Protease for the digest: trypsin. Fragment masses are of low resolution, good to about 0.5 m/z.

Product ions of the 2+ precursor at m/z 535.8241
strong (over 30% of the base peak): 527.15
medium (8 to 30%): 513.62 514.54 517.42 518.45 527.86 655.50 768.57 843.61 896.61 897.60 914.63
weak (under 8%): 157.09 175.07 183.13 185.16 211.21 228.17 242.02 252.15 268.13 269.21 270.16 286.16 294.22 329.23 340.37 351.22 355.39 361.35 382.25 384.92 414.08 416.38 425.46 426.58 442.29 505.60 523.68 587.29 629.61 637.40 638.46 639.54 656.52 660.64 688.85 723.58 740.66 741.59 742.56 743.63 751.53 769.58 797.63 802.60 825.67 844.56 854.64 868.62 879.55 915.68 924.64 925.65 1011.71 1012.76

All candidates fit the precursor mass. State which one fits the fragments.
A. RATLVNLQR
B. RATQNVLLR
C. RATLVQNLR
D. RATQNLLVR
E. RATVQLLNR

Answer: A (RATLVNLQR).

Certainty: very strong, 99%
Fragment annotation: y1 = 175.07, y2-17 = 286.16, y3 = 416.38, b4 = 442.29, parent-18(2+) = 527.15, b6-17 = 638.46, b6-17 isotope = 639.54, b6 = 655.50, b6 isotope = 656.52, a7 = 740.66, y6 = 742.56, y6 isotope = 743.63, b7-17 = 751.53, b7 = 768.57, b7 isotope = 769.58, y7 = 843.61, y7 isotope = 844.56, a8 = 868.62, b8-17 = 879.55, b8 = 896.61, y8 = 914.63, y8 isotope = 915.68